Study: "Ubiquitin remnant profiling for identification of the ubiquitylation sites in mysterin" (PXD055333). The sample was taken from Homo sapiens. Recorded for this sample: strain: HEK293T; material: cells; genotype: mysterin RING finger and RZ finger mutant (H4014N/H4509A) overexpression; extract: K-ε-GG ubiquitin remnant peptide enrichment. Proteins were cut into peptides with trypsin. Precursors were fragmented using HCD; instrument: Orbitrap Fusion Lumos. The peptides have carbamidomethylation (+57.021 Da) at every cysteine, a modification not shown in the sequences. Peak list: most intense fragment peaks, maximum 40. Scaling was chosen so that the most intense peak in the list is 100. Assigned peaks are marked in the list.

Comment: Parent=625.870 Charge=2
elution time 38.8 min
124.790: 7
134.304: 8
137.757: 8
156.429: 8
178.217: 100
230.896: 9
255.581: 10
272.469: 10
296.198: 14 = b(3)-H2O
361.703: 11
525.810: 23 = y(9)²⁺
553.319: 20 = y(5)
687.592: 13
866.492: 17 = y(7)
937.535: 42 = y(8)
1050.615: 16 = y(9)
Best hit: VTIAK[+114.0429]AGIHAR, 90%
Mods: a diglycine remnant of ubiquitin on K5
Chemical formula: C54H95N19O15
Monoisotopic mass: 1249.7255 Da
Explained intensity: 42%
Protein match: DNA replication licensing factor MCM3 (MCM3, P25205)
Position in protein: 431-441
Observed mass: 1249.725 Da
Order not shown by the fragments: V1-T2, K5-A6, G7-R11